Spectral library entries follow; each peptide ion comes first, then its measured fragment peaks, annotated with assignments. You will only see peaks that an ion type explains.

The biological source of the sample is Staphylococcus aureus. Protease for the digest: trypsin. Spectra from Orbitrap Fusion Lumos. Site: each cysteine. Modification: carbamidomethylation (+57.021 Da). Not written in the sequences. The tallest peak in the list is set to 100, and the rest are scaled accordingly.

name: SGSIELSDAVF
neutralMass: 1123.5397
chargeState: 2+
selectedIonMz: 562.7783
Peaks
166.086,100 y1
120.081,70 immonium F
789.365,25 b8
842.395,23 b9-H2O
456.211,20 b5-H2O
474.222,17 b5
771.357,16 b8-H2O
274.105,12 int SDA
327.167,12 b4-H2O
569.296,11 b6-H2O
860.401,11 b9
345.178,10 b4
587.305,10 b6
387.188,9 int GSIE
265.155,9 y2
373.174,7 int SDAV
232.092,6 b3
243.134,5 int IE
559.308,5 a6
203.068,5 int SD
214.082,4 b3-H2O
330.166,3 int SIE
Chance of being right: 0.99

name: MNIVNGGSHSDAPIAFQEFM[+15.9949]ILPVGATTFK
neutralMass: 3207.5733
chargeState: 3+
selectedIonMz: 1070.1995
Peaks
820.456,100 y8
933.538,44 y9
1183.514,42 b12
1464.688,26 b15
1393.645,26 b14
1046.623,21 y10
624.336,17 y6
246.090,15 b2
359.175,11 b3
1129.657,11 y11-CH4SO
1193.655,10 y11
1611.736,10 b16
1112.483,9 b11
1276.720,9 y12-CH4SO
120.081,8 immonium F
496.278,8 y4
1340.722,7 y12
1155.524,7 a12
1868.843,7 b18
1365.647,6 a14
405.178,5 int FQE
395.228,5 y3
258.108,5 int QE
1469.758,5 y13
1166.498,4 b12-NH3
276.133,4 int FQ
802.447,4 y8-H2O
295.111,4 int FM[+15.9949]
732.853,4 b15²⁺
325.186,4 int PVGA
424.154,4 int EFM[+15.9949]
261.126,4 int M[+15.9949]I
Chance of being right: 0.99